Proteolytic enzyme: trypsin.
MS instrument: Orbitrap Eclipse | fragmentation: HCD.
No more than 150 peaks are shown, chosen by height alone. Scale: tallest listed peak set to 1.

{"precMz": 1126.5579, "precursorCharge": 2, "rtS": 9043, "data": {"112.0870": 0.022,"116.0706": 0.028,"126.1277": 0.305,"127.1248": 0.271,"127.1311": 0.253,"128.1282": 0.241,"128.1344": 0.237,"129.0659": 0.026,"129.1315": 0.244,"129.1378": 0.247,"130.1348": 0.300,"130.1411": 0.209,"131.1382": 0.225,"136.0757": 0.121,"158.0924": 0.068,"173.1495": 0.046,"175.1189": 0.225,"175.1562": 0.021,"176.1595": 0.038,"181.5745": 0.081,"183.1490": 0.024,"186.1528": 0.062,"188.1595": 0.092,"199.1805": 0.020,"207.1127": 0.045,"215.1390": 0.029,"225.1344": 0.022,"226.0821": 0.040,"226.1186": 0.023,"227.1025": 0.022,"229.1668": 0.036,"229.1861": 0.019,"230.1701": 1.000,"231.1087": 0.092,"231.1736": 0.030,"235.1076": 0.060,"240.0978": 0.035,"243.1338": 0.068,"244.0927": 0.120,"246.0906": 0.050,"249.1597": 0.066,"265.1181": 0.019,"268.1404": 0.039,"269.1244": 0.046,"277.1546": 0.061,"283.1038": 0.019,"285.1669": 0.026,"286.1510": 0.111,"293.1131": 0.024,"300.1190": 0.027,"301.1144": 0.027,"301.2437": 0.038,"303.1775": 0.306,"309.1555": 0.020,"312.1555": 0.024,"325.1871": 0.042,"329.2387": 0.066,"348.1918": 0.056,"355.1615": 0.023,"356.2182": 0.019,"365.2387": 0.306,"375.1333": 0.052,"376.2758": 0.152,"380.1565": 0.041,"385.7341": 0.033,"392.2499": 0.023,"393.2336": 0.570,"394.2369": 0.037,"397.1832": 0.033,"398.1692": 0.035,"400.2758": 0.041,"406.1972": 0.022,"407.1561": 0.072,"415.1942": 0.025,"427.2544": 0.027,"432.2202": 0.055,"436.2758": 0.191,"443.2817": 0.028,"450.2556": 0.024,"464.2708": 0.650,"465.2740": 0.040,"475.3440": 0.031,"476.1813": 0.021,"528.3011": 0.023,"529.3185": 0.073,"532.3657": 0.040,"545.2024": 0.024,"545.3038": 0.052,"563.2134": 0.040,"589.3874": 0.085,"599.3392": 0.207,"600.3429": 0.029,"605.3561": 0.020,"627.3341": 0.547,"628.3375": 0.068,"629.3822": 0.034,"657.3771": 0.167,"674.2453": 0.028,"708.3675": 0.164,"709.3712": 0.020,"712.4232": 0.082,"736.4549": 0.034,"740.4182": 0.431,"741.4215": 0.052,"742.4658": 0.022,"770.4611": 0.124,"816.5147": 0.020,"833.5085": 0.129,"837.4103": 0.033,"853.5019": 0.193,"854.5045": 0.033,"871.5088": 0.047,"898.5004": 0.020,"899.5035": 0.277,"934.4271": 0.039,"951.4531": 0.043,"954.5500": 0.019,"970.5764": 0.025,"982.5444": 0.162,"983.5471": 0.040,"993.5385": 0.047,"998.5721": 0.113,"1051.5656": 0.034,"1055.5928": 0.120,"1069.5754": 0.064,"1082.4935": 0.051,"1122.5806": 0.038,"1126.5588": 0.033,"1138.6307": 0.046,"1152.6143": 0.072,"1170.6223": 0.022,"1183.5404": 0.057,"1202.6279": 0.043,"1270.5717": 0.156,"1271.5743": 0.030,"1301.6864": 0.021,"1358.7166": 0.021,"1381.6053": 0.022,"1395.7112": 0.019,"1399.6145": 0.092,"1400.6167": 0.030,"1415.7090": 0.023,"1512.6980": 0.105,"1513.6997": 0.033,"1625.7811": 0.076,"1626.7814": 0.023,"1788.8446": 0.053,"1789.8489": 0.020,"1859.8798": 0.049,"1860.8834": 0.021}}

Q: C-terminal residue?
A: Arginine (R)

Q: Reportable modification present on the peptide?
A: Yes, this peptide has a TMT 6/10/11-plex tag on the N-terminus.

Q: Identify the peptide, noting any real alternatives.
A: [TMT6plex]-YAYLLESTMNEYIEQR
Reliability: high

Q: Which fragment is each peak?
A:
ion	m/z
imm R-NH3	112.0870
reporter	126.1277
reporter	127.1248
reporter	127.1311
reporter	128.1282
reporter	128.1344
reporter	129.1315
reporter	129.1378
reporter	130.1348
reporter	130.1411
reporter	131.1382
imm Y	136.0757
y1-NH3	158.0924
y1	175.1189
internal AY-CO	207.1127
internal LE-CO	215.1390
internal NE-H2O	226.0821
intact tag	230.1701
intact tag iso1	231.1736
internal AY	235.1076
internal LE	243.1338
internal NE	244.0927
internal MN	246.0906
internal YL-CO	249.1597
internal EY-CO	265.1181
internal YL	277.1546
y2-H2O	285.1669
y2-NH3	286.1510
internal EY	293.1131
y2	303.1775
internal AYL	348.1918
internal LLE	356.2182
a1	365.2387
internal MNE	375.1333
b1	393.2336
b1 iso1	394.2369
internal EYI	406.1972
internal NEY	407.1561
y3-NH3	415.1942
y3	432.2202
a2	436.2758
b2	464.2708
b2 iso1	465.2740
internal TMNE	476.1813
y4	545.3038
a3	599.3392
a3 iso1	600.3429
b3	627.3341
b3 iso1	628.3375
y5	708.3675
y5 iso1	709.3712
a4	712.4232
b4	740.4182
b4 iso1	741.4215
y6	837.4103
b5	853.5019
b5 iso1	854.5045
y7-NH3	934.4271
y7	951.4531
a6	954.5500
b6	982.5444
b6 iso1	983.5471
b7-H2O	1051.5656
b7	1069.5754
y8	1082.4935
parent 2+	1126.5588
b8-H2O	1152.6143
b8	1170.6223
y9	1183.5404
y10	1270.5717
y10 iso1	1271.5743
y11-H2O	1381.6053
y11	1399.6145
y11 iso1	1400.6167
b10	1415.7090
y12	1512.6980
y12 iso1	1513.6997
y13	1625.7811
y13 iso1	1626.7814
y14	1788.8446
y14 iso1	1789.8489
y15	1859.8798
y15 iso1	1860.8834
Likely interfering peptide: [TMT6plex]-VAEQLEVGM[Oxidation]VGVNEGLISSVEC[Carbamidomethyl]PFGGVK[TMT6plex] [z=3] - y1 376.2758, b2 400.2758, y2 475.3440, b3 529.3185, y3 532.3657, y4 589.3874, b4 657.3771, y5 736.4549, b5 770.4611, y6 833.5085, b6 899.5035, y7 993.5385, b7 998.5721, b8 1055.5928, y8 1122.5806, b9 1202.6279, b11 1358.7166, y11 1395.7112